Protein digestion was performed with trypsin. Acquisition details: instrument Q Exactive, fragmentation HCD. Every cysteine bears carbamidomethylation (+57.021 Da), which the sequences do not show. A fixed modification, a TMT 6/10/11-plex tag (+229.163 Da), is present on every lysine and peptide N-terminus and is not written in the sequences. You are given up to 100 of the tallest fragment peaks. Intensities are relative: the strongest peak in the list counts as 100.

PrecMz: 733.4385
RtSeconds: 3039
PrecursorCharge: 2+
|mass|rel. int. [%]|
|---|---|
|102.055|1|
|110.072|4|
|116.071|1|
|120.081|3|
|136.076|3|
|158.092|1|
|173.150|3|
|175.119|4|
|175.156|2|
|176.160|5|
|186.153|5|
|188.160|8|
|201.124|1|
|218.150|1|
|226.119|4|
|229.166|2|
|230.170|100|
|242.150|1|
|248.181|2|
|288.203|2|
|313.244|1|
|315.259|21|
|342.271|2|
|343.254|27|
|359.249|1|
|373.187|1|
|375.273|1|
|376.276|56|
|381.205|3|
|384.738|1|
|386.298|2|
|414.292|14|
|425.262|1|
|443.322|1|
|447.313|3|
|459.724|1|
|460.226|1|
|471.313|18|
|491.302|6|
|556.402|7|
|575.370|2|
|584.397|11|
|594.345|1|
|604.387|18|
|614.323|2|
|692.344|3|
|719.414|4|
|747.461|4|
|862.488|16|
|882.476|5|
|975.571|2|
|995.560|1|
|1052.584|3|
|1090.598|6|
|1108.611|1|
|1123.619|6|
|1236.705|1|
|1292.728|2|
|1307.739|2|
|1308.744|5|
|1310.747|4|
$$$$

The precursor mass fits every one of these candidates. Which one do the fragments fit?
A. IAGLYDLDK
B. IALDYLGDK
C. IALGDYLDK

Candidate A, IAGLYDLDK.

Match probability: 0.99
Interpreted peaks:
136.076	imm Y
230.170	tag ion
242.150	AGL internal
315.259	a1
343.254	b1
359.249	y1-NH3
376.276	y1
386.298	a2
414.292	b2
443.322	a3
471.313	b3
491.302	y2
556.402	a4
584.397	b4
604.387	y3
719.414	y4
747.461	b5
862.488	b6
882.476	y5
975.571	b7
995.560	y6
1052.584	y7
1090.598	b8
1123.619	y8